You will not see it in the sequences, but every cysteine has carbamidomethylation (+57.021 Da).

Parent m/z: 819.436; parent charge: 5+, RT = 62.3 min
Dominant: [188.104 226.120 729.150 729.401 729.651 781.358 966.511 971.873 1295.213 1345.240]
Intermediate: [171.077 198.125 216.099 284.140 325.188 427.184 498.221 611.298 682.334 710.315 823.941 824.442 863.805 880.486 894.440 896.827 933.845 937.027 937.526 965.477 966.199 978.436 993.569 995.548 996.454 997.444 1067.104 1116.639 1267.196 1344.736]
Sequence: NTPWPEAEAIAPQVGNDAVFLILYKELYYRHIYAK, probability 90%
Mods: none
Calculated mass: 4092.1149 Da
Intensity explained: 49%
Bonds covered: 12 of 34
Protein match: Eukaryotic translation initiation factor 3 subunit L (EIF3L, Q9Y262)
Position in protein: 109-143
Observed mass: 4092.144 Da
Residues whose order the peaks leave open: N1-T2, P3-A9, P12-Q13, G15-A18, Y24-K35
Peak annotations:
m/z 823.94: y12++
m/z 880.49: y13++
m/z 937.03: y14++
m/z 993.57: y15++
m/z 1067.10: y16++
m/z 1116.64: y17++
m/z 1295.21: y21++
m/z 863.81: y21+++
m/z 1344.74: y22++
m/z 896.83: y22+++
m/z 971.87: y24+++
m/z 995.55: y25+++
m/z 216.10: b2
m/z 996.45: b9
m/z 978.44: b9-H2O
m/z 188.10: a2
m/z 325.19: int. PQV
m/z 427.18: int. PEAE
m/z 498.22: int. PEAEA
m/z 710.32: int. PWPEAE
m/z 824.44: y12++ isotope
m/z 937.53: y14++ isotope
m/z 1345.24: y22++ isotope

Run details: In terms of species, the sample is from Homo sapiens. Protease for the digest: trypsin. Fragmentation by HCD.